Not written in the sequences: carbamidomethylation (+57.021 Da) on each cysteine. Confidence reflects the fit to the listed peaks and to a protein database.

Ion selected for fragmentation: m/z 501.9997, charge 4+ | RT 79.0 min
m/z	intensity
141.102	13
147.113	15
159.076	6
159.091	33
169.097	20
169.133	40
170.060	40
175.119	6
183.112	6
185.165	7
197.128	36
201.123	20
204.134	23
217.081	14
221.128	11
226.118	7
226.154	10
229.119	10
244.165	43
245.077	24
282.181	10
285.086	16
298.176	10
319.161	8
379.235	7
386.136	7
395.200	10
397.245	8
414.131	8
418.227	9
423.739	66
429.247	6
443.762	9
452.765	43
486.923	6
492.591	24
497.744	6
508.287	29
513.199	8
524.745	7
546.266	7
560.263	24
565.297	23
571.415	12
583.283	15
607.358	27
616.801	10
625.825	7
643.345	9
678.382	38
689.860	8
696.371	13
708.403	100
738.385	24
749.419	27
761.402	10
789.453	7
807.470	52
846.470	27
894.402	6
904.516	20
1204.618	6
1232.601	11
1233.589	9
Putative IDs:
#1 WDEVPQIDRDHEGALPK (confidence 90%)
Mods: none
Precursor error: -0.2 ppm
Share of listed intensity explained: 14%
Cleavages seen: 5 of 16
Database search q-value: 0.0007
Source protein: L-glutamate gamma-semialdehyde dehydrogenase (B9G79_12515, A0A1Z3NA48)
Taxon: Bdellovibrio bacteriovorus
Precursor neutral mass: 2003.970 Da
Assignments:
141.102	13	n/a
147.113	15	y1
159.076	6	n/a
159.091	33	immonium W
169.097	20	n/a
169.133	40	n/a
170.060	40	n/a
175.119	6	n/a
183.112	6	n/a
185.165	7	n/a
197.128	36	n/a
201.123	20	n/a
204.134	23	n/a
217.081	14	n/a
221.128	11	n/a
226.118	7	n/a
226.154	10	y2-H2O
229.119	10	n/a
244.165	43	y2
245.077	24	n/a
282.181	10	n/a
285.086	16	n/a
298.176	10	n/a
319.161	8	n/a
379.235	7	n/a
386.136	7	n/a
395.200	10	n/a
397.245	8	n/a
414.131	8	n/a
418.227	9	n/a
423.739	66	n/a
429.247	6	n/a
443.762	9	n/a
452.765	43	n/a
486.923	6	n/a
492.591	24	y13³⁺
497.744	6	p-NH3⁴⁺
508.287	29	n/a
513.199	8	n/a
524.745	7	n/a
546.266	7	n/a
560.263	24	n/a
565.297	23	n/a
571.415	12	n/a
583.283	15	n/a
607.358	27	n/a
616.801	10	n/a
625.825	7	y11²⁺
643.345	9	n/a
678.382	38	n/a
689.860	8	y12²⁺
696.371	13	n/a
708.403	100	n/a
738.385	24	y13²⁺
749.419	27	n/a
761.402	10	n/a
789.453	7	n/a
807.470	52	n/a
846.470	27	n/a
894.402	6	n/a
904.516	20	n/a
1204.618	6	n/a
1232.601	11	n/a
1233.589	9	n/a
Probably co-isolated: VPVTVIYGR, charge 2, m/z 502.30; its peaks: 175.119: y1, 197.128: b2, 395.200: y3, 397.245: b4, 508.287: y4, 607.358: y5, 708.403: y6, 807.470: y7

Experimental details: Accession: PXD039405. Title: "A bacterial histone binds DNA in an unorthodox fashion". Experimental condition: organism: Bdellovibrio bacteriovorus; material: cells; extract: whole cell extract; method: Q Exactive, HCD, 120 min gradient. Proteins were proteolysed with trypsin. Precursors were fragmented using HCD.